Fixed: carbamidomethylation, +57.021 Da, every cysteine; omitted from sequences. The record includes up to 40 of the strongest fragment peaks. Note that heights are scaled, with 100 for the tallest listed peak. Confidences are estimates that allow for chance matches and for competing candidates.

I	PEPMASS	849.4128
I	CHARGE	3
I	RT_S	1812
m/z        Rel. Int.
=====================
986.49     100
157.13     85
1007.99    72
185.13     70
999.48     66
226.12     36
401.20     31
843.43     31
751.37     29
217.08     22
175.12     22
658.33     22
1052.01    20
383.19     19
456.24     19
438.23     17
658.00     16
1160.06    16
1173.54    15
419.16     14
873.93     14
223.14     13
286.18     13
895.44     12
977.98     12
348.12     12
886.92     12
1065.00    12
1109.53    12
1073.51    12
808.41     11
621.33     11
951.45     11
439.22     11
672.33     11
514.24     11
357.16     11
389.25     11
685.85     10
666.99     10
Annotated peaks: {"y1 +R": 175.12, "y3 +IT": 389.25, "y8": 843.43, "y11++ +LER": 621.33, "y12++ +E": 685.85, "y13++ +M": 751.37, "y15++ +MR[Deamidated]": 895.44, "y17++ +PQ": 1007.99, "y18++ +M": 1073.51, "b2 +AL": 185.13, "b3 +T": 286.18, "b4 +D": 401.20, "y6-NH3": 672.33, "y15-NH3++": 886.92, "y17-NH3++": 999.48, "y18-NH3++": 1065.00, "b4-H2O": 383.19, "b5-H2O": 514.24, "a2": 157.13, "TD internal": 217.08, "PQ internal": 226.12, "TDM internal": 348.12, "MPQ internal": 357.16}
Peptide call: ALTDMPQMR[Deamidated]MELERPGGNEITR
Estimated probability: 0.90
Modifications: citrullination on R9; Elemental formula: C104H176N32O36S3; Explained intensity: 65%; Cleavages seen: 11 of 21; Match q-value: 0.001; Protein's organism: Homo sapiens; Neutral mass: 2545.217 Da

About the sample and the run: Sample organism: Homo sapiens. Experimental condition: material: cord blood serum; clinical group: HLA-conferred type 1 diabetes risk; time: birth. The sample was digested using trypsin. Peptides were fragmented with HCD and the spectra were recorded on Q Exactive HF.